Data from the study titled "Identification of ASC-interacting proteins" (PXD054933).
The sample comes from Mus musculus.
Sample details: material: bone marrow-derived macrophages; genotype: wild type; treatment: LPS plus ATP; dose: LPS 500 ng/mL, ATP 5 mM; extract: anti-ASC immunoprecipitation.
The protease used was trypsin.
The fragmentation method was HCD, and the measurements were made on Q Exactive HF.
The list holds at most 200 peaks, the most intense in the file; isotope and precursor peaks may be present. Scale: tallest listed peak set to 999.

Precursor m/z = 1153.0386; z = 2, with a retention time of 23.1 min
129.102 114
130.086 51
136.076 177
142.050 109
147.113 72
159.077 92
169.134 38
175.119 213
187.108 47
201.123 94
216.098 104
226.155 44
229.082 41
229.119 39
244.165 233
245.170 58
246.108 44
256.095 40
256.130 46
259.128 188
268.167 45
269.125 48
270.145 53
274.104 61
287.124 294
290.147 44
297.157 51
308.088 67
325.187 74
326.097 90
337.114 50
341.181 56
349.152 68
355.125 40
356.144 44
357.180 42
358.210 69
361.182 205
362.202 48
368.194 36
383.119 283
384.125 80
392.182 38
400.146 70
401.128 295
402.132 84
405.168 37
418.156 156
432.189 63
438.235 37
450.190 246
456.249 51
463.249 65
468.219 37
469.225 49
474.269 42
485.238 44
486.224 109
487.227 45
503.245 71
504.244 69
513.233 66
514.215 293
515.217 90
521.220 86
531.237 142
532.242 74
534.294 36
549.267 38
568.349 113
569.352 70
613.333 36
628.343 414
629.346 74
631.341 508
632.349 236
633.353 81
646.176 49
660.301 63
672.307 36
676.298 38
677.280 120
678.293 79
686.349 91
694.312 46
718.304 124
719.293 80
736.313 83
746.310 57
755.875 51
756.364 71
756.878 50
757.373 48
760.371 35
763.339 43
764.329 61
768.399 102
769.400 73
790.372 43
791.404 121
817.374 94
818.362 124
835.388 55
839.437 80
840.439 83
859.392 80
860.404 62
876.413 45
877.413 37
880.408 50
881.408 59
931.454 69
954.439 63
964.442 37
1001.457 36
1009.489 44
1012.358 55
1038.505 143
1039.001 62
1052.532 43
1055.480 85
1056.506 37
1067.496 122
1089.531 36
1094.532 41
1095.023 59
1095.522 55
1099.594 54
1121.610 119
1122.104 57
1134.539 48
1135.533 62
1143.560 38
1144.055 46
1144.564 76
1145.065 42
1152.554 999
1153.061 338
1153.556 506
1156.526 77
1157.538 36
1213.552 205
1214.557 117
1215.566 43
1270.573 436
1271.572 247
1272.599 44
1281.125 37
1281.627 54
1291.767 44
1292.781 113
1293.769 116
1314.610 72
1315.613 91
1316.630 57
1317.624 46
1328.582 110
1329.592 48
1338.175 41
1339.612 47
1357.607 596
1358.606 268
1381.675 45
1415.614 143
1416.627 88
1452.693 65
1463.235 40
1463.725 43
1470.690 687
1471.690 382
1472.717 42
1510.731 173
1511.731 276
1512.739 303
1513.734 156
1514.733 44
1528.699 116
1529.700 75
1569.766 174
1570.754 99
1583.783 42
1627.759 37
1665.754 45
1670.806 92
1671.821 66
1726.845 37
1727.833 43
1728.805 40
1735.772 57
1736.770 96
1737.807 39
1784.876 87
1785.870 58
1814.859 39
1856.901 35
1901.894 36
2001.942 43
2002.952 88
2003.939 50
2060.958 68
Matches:
- DLYANTVLSGGTTM[+31.9898]YPDIADR, probability 0.35
Peak assignments: 175.119 -> y1+, 361.182 -> y3+, 136.076 -> imm(Y), 1415.614 -> y13+, 1528.699 -> y14+, 1328.582 -> y12+, 201.123 -> a2+, 686.349 -> y6+, 1416.627 -> y13+ M+1, 1529.700 -> y14+ M+1, 660.301 -> b6-H2O+, 1329.592 -> y12+ M+1, 290.147 -> y2+, 474.269 -> y4+, 1728.805 -> y16+, 229.119 -> b2+, 392.182 -> b3+, 1627.759 -> y15+